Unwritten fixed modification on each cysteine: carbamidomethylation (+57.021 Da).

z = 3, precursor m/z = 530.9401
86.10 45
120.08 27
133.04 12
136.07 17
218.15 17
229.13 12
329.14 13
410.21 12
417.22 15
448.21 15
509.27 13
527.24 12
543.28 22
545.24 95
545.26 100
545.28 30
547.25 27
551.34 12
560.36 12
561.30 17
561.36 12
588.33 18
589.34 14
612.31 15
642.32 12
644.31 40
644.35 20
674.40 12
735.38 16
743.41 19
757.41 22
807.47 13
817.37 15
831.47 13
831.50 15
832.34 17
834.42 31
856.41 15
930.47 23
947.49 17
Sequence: IVNSFLCLVPDDAK
Certainty: very strong
Modified residues: only the fixed ones | Elemental formula: C71H115N17O22S | Monoisotopic mass: 1589.8123 Da | Share of listed intensity explained: 35% | Cleavages seen: 7 of 13 | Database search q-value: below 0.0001 | Protein: FHF complex subunit HOOK interacting protein 2A (FHIP2A, Q5W0V3) | Neutral mass: 1589.798 Da | Stretches of unproven order: I1-F5, A13-K14
Labelled peaks: 545.26 [y5] | 86.10 [imm. L/I] | 834.42 [b7] | 930.47 [b8-NH3] | 757.41 [y7] | 218.15 [y2] | 561.30 [b5] | 947.49 [b8] | 448.21 [y4] | 527.24 [y5-H2O] | 674.40 [b6]

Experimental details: Taxonomy: Homo sapiens. Protease for the digest: trypsin. Instrument = TripleTOF 5600.